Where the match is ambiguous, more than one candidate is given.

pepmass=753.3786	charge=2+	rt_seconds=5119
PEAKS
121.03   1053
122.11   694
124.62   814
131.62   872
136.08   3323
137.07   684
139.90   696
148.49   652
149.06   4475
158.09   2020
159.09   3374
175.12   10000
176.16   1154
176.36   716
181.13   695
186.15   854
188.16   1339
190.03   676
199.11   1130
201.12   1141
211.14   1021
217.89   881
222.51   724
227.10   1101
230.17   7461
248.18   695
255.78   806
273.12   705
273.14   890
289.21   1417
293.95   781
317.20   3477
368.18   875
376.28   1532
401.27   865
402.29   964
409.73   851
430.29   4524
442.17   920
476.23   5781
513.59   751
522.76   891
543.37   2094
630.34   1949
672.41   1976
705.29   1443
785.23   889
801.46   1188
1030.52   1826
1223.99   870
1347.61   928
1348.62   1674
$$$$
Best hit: (tmt)-SLIEEGGDWDR, probability 99%
Chemical formula: C62[13C]4H101N16[15N]O23
Precursor mass error: +4.4 ppm
Share of listed intensity explained: 54%
Protein: 26S proteasome non-ATPase regulatory subunit 6 (Psmd6, Q99JI4)
Species: Mus musculus
Neutral mass: 1504.743 Da
Order not shown by the fragments: G6-D8, W9-D10
Fragment annotation:
m/z 158.09: y1-17
m/z 159.09: Imm-W
m/z 175.12: y1
m/z 230.17: cleaved tag
m/z 273.12: y2-17
m/z 289.21: a1
m/z 317.20: b1
m/z 402.29: a2
m/z 430.29: b2
m/z 476.23: y3
m/z 543.37: b3
m/z 672.41: b4
m/z 705.29: y6
m/z 801.46: b5
m/z 1030.52: b8

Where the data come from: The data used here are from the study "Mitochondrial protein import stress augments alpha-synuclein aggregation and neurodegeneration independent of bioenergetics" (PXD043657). Source organism: Mus musculus. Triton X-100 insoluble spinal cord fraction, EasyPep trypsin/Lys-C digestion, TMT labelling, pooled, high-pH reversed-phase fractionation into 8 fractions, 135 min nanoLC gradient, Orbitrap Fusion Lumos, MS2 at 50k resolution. Recorded for this sample: material: spinal cord, Triton X-100 insoluble fraction; extract: 0.5% Triton X-100 insoluble fraction. The protein sample was treated with trypsin for digestion. The instrument used was Orbitrap Fusion Lumos.